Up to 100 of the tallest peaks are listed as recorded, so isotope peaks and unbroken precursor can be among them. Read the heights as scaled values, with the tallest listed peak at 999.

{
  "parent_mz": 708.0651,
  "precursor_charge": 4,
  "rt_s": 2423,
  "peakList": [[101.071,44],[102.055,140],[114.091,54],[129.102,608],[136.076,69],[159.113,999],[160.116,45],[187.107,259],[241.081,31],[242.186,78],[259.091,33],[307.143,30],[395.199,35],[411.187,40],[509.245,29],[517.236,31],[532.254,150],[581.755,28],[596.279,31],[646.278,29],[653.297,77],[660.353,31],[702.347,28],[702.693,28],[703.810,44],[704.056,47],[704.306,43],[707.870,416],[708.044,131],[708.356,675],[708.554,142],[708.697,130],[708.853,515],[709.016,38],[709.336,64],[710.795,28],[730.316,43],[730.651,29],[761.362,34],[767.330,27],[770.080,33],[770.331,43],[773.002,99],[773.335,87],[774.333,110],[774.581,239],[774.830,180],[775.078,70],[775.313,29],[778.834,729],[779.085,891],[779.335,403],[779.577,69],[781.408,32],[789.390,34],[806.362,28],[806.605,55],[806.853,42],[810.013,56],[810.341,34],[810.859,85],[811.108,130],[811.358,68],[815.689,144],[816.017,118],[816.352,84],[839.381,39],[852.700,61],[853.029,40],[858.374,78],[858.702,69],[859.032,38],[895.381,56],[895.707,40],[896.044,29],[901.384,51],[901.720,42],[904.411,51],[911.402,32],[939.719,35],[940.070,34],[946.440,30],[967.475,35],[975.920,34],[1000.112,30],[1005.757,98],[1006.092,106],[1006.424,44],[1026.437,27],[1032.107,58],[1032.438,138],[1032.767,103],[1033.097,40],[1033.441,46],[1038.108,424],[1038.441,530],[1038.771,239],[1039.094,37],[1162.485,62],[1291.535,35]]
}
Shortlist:
#1 KQEDEFGSGYGGRKEESEYGSGYGGR (highly likely)
Modifications: none
Calculated mass: 2828.2274 Da
Mass error: +1.4 ppm
Share of listed intensity explained: 9%
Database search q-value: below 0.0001
Order not shown by the fragments: K1-Q2, E3-E16, S17-Y19, G22-R26
Ions assigned:
  101.071 Imm-Q
  102.055 Imm-E
  136.076 Imm-Y
  509.245 y(5)
  596.279 y(6)
  653.297 y(7)
  703.810 parent-NH3++++
  704.056 parent-NH3++++ 13C
  704.306 parent-NH3++++ 13C2
  761.362 b(14)-H2O++
  774.333 b(21)+++
  858.374 y(24)+++
  858.702 y(24)+++ 13C
  859.032 y(24)+++ 13C2
  1032.438 y(10)
  1033.441 y(10) 13C

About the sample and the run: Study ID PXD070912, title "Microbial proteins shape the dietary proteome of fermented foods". Sample details: material: tempeh; extract: SDS lysate, S-Trap tryptic peptides. The protease here was trypsin. Tandem mass spectra were obtained on Orbitrap Exploris 480 by means of HCD fragmentation.